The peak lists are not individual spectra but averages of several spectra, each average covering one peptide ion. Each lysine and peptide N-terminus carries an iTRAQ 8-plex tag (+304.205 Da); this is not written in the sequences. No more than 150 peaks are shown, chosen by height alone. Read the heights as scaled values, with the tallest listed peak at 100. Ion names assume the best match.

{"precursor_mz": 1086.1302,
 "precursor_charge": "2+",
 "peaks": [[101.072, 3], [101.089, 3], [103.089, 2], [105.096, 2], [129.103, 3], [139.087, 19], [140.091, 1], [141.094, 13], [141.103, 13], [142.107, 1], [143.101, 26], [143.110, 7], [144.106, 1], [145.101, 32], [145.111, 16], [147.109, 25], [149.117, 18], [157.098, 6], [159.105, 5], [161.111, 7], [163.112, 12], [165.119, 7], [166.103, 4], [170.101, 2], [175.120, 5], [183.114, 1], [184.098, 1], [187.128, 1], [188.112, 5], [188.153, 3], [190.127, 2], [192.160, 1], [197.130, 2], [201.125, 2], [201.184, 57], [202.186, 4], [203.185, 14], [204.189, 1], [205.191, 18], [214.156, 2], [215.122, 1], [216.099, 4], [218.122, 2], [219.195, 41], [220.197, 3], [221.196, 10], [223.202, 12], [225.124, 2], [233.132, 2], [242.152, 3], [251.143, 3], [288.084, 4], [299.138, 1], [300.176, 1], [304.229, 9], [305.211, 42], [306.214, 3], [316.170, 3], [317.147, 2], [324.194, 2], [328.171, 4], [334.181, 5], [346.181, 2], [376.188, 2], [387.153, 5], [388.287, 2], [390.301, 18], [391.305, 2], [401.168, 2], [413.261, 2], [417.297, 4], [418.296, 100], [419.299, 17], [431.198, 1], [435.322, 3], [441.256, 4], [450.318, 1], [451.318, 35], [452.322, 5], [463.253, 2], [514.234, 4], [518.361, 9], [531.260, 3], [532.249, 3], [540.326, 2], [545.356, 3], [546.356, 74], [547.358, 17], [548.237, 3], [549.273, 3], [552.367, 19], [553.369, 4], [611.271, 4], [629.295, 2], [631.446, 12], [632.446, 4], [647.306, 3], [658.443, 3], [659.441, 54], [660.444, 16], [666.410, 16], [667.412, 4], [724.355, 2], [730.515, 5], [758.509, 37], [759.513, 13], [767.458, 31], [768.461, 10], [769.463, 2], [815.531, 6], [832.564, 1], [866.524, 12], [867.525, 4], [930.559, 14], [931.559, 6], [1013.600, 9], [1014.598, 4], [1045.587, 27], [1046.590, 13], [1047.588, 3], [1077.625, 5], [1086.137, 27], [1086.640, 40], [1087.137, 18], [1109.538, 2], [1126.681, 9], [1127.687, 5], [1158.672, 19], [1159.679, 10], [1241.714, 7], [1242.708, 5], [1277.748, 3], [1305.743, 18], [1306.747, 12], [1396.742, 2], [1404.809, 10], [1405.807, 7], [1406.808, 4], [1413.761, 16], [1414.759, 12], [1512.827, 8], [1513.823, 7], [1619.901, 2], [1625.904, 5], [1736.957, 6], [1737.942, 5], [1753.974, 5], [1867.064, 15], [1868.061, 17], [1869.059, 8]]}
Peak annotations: 101.072: immonium Q, 129.103: internal-VG-CO, 157.098: internal-VG, 183.114: internal-VT-H2O, 201.125: internal-VT, 214.156: internal-QL-CO, 216.099: internal-TN, 242.152: internal-QL, 288.084: internal-GDD, 299.138: internal-TNT-H2O, 305.211: whole tag, 306.214: whole tag iso1, 317.147: internal-TNT, 376.188: internal-DLF, 387.153: internal-VGDD, 390.301: a1, 391.305: a1 iso1, 401.168: internal-GDDL, 418.296: b1, 419.299: b1 iso1, 451.318: y1, 452.322: y1 iso1, 518.361: a2, 546.356: b2, 547.358: b2 iso1, 552.367: y2, 553.369: y2 iso1, 631.446: a3, 632.446: a3 iso1, 659.441: b3, 660.444: b3 iso1, 666.410: y3, 667.412: y3 iso1, 730.515: a4, 758.509: b4, 759.513: b4 iso1, 767.458: y4, 768.461: y4 iso1, 769.463: y4 iso2, 815.531: b5, 866.524: y5, 867.525: y5 iso1, 930.559: b6, 931.559: b6 iso1, 1013.600: y6, 1014.598: y6 iso1, 1045.587: b7, 1046.590: b7 iso1, 1047.588: b7 iso2, 1077.625: precursor-NH3²⁺, 1086.137: precursor²⁺, 1086.640: precursor²⁺ iso1, 1087.137: precursor²⁺ iso2, 1126.681: y7, 1127.687: y7 iso1, 1158.672: b8, 1159.679: b8 iso1, 1241.714: y8, 1242.708: y8 iso1, 1277.748: a9, 1305.743: b9, 1306.747: b9 iso1, 1396.742: y10-NH3, 1404.809: b10, 1405.807: b10 iso1, 1406.808: b10 iso2, 1413.761: y10, 1414.759: y10 iso1, 1512.827: y11, 1513.823: y11 iso1, 1619.901: b12, 1625.904: y12, 1736.957: y13-NH3, 1737.942: y13-NH3 iso1, 1753.974: y13
Putative peptide: IQLVGDDLFVTNTK (very high, 99%)
Monoisotopic mass: 2170.2459 Da | Matched intensity: 64% | Source protein: Enolase (eno, P0A6P9) | Taxon: Escherichia coli | Residues whose order the peaks leave open: none

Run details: The sample comes from Escherichia coli. Fragmentation by HCD.